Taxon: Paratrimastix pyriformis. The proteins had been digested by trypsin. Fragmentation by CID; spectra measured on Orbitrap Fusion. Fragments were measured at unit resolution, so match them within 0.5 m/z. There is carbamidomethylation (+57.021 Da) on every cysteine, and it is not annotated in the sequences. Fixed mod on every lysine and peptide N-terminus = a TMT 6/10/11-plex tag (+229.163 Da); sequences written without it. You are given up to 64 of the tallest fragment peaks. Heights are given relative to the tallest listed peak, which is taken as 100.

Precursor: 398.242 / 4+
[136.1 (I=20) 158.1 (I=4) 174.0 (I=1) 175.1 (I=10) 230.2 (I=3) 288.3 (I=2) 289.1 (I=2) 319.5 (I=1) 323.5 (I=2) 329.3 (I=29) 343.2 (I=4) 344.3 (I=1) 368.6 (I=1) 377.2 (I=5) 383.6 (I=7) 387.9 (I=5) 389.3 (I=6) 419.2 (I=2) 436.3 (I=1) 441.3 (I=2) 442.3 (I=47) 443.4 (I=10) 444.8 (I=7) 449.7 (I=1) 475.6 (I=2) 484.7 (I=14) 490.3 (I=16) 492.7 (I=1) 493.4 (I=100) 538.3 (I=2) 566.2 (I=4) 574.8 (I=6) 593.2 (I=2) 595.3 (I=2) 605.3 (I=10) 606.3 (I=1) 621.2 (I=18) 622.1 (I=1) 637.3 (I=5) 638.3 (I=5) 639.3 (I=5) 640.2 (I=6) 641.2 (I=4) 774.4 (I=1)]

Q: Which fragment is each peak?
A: 136.1 (imm. Y), 158.1 (y1-NH3+), 175.1 (y1+), 329.3 (y8+++), 343.2 (b1+), 387.9 (y6++), 442.3 (b2+), 443.4 (b2+ iso1), 444.8 (y7++), 484.7 (y8-NH3++ or y8-H2O++), 493.4 (y8++), 574.8 (y9++), 605.3 (b3+), 606.3 (b3+ iso1), 637.3 (y5+)

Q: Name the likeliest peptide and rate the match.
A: LVYPNHVHLLR
Confidence: confident
Next best: none in contention

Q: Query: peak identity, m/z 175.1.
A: The peak at m/z 175.1 is the ion y1+, which here means the last residue (R), charge 1+.

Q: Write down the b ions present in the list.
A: b1, b2 and b3.

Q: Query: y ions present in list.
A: y1, y5, y6, y7, y8 and y9.

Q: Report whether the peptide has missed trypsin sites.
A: Zero.